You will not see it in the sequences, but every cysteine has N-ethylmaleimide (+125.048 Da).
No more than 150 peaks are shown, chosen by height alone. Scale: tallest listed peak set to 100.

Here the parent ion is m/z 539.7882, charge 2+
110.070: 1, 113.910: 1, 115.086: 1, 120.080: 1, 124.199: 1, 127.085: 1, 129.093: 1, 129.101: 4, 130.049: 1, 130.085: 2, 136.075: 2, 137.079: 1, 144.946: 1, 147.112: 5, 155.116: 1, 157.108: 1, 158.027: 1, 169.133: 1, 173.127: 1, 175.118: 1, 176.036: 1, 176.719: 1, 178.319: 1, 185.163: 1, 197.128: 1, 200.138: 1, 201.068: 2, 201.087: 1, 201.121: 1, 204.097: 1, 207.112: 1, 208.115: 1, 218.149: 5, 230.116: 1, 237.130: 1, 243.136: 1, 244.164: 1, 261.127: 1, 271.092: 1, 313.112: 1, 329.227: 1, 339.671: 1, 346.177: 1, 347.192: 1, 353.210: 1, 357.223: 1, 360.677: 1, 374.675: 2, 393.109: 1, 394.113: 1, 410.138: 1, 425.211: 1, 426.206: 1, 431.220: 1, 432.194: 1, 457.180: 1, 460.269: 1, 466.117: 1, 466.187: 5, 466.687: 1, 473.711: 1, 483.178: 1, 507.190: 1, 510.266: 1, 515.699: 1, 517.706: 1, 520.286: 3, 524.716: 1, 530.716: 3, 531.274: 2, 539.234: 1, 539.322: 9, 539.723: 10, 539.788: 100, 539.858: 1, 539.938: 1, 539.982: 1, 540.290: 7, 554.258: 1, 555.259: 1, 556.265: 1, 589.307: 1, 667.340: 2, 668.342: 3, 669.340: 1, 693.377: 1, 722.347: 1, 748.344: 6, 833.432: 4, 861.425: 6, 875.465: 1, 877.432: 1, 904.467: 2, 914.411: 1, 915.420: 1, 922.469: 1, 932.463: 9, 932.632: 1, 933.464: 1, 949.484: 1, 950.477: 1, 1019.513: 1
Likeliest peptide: RSIYCIAK
Confidence: fairly high, 95%
Other contenders: none found
PTMs: only the fixed ones
Mass error: -2.1 ppm
Share of listed intensity explained: 67%
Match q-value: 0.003
Measured neutral mass: 1077.562 Da
Residues the ladder does not order: S2-I3
Labelled peaks: 147.112 = y1; 218.149 = y2; 722.347 = y5; 922.469 = y7; 357.223 = b3; 520.286 = b4; 748.344 = b5; 374.675 = b5^2; 861.425 = b6; 431.220 = b6^2; 932.463 = b7; 129.101 = y1-H2O; 130.085 = y1-NH3; 200.138 = y2-H2O; 201.121 = y2-NH3; 904.467 = y7-H2O; 329.227 = a3; 833.432 = a6; 531.274 = parent-NH3^2; 539.788 = parent^2; 136.075 = imm. Y; 137.079 = imm. Y 13C; 933.464 = b7 13C

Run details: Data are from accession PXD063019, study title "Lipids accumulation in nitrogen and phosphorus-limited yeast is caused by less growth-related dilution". The study's record names Yarrowia lipolytica and Rhodotorula toruloides. The sample: strain: IFO0880; material: cells; method: label-free data-dependent acquisition, Orbitrap Fusion Lumos. Proteins were subjected to digestion with trypsin. MS2 fragmentation method: HCD.